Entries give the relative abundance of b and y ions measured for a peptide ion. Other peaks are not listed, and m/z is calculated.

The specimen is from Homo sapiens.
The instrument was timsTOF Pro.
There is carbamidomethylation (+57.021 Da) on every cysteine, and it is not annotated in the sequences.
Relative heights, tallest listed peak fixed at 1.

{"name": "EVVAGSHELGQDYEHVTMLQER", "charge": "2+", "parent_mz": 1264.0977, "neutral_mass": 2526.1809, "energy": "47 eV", "mass_to_charge": [328.187,545.304,676.345,680.336,777.392,809.379,876.461,922.463,1142.562,1222.570,1305.626], "RelativeIntensity": [0.70,1.00,0.39,0.59,0.16,0.77,0.36,0.52,0.17,0.39,0.92], "ann": ["b3","y4","y5","b7","y6","b8","y7","b9","y9","b12","y10"]}

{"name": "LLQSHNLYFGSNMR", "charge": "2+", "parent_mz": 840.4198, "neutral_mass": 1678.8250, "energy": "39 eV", "mass_to_charge": [355.234,420.202,442.266,564.256,579.325,693.368,711.324,806.452,874.388,969.515,987.472,1101.515,1116.584,1238.573,1325.606], "RelativeIntensity": [0.36,0.36,0.15,0.72,0.55,0.73,1.00,0.50,0.89,0.35,0.70,0.34,0.76,0.43,0.19], "ann": ["b3","y3","b4","y5","b5","b6","y6","b7","y7","b8","y8","y9","b9","y10","y11"]}

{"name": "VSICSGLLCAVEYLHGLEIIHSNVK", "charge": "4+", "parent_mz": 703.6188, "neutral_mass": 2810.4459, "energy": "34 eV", "mass_to_charge": [360.224,447.256,470.267,555.319,584.315,604.276,623.849,697.399,717.360,761.922,810.483,826.444,830.444,875.978,880.429,911.497,939.526,990.475,991.512,1048.054,1061.512,1104.596,1109.631,1133.107,1176.623], "RelativeIntensity": [0.52,0.61,1.00,0.85,0.26,0.51,0.24,0.51,0.58,0.44,0.12,0.47,0.43,0.45,0.22,0.27,0.11,0.12,0.26,0.79,0.52,0.78,0.27,0.56,0.48], "ann": ["y3","y4","y8++","y10++","y5","b6","y11++","y6","b7","y13++","y7","y14++","b8","y15++","b16++","y16++","y8","b9","y17++","y18++","b10","y19++","y10","y20++","y21++"]}

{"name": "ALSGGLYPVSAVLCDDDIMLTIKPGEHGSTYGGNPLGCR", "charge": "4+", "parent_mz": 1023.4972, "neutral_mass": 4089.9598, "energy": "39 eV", "mass_to_charge": [272.160,329.182,386.203,392.171,497.232,499.287,505.255,602.308,662.351,688.312,716.351,759.404,773.372,829.871,830.394,858.472,893.918,945.504,950.460,993.457,1000.984,1016.541,1057.526,1094.505,1115.609,1123.046,1181.537,1228.694,1238.558,1294.615,1352.129,1358.682,1432.144,1488.686,1503.751,1538.220,1618.778], "RelativeIntensity": [0.29,0.25,0.19,0.11,0.20,0.64,0.17,0.14,1.00,0.08,0.05,0.04,0.07,0.31,0.08,0.15,0.17,0.08,0.19,0.44,0.17,0.04,0.15,0.09,0.08,0.16,0.04,0.04,0.09,0.08,0.16,0.11,0.08,0.15,0.16,0.05,0.04], "ann": ["b3","b4","b5","y3","y9++","b6","y4","y5","b7","y13++","y6","b8","y7","y16++","y8","b9","y17++","b10","y18++","y9","y19++","b11","y20++","y10","b12","y21++","y11","b13","y12","y24++","y25++","b26++","y26++","y27++","b15","y28++","b16"]}